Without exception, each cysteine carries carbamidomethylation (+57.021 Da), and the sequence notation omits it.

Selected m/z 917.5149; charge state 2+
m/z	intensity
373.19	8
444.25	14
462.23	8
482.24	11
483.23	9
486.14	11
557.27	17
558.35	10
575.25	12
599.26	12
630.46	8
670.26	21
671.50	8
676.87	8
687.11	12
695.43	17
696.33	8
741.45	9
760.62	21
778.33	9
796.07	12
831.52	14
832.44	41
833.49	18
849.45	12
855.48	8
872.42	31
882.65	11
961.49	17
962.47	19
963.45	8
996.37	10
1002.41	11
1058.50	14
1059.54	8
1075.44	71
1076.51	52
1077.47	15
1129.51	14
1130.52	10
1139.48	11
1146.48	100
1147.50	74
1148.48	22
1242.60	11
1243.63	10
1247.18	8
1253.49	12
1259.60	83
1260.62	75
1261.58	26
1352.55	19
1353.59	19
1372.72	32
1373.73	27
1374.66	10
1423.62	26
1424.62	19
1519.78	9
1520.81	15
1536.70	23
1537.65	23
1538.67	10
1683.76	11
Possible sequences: {"ATAAFILANEHNVALFK(+4)": "99%"}
Modifications: a SILAC label on K17; Chemical formula: C85H128[2H]4N22O23; Error: +3.6 ppm; Explained intensity: 75%; Cleavages seen: 15 of 16; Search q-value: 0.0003; Neutral mass: 1833.015 Da; Residues the ladder does not order: A1-T2
Fragment ions: 462.23 [b_5], 482.24 [y_4], 557.27 [b_6-H2O], 575.25 [b_6], 630.46 [y_11^2], 670.26 [b_7-H2O], 676.87 [b_13^2], 695.43 [y_6], 696.33 [y_6+i], 796.07 [y_14^2], 831.52 [y_15^2], 832.44 [y_7], 833.49 [y_7+i], 961.49 [y_8], 1002.41 [b_10], 1058.50 [y_9-NH3], 1059.54 [y_9-NH3+i], 1075.44 [y_9], 1076.51 [y_9+i], 1129.51 [y_10-NH3], 1130.52 [y_10-NH3+i], 1139.48 [b_11], 1146.48 [y_10], 1147.50 [y_10+i], 1242.60 [y_11-NH3], 1243.63 [y_11-NH3+i], 1253.49 [b_12], 1259.60 [y_11], 1260.62 [y_11+i], 1352.55 [b_13], 1353.59 [b_13+i], 1372.72 [y_12], 1373.73 [y_12+i], 1423.62 [b_14], 1424.62 [b_14+i], 1519.78 [y_13], 1536.70 [b_15], 1537.65 [b_15+i], 1683.76 [b_16]

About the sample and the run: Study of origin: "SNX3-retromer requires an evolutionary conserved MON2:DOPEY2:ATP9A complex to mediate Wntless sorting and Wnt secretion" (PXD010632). Sample: Homo sapiens. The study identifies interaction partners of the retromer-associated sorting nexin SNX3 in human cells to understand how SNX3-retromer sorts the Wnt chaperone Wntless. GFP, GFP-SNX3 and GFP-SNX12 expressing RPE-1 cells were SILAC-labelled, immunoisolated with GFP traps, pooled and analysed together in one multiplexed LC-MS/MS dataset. The sample: strain: RPE-1; material: cell lysate; extract: GFP nanotrap immunoprecipitation; silac channels: GFP (light), GFP-SNX3 (medium), GFP-SNX12 (heavy). Enzyme used for proteolysis: trypsin. Tandem mass spectra were obtained on LTQ Orbitrap Velos by means of CID fragmentation. Fragments were measured at unit resolution, so match them within 0.5 m/z.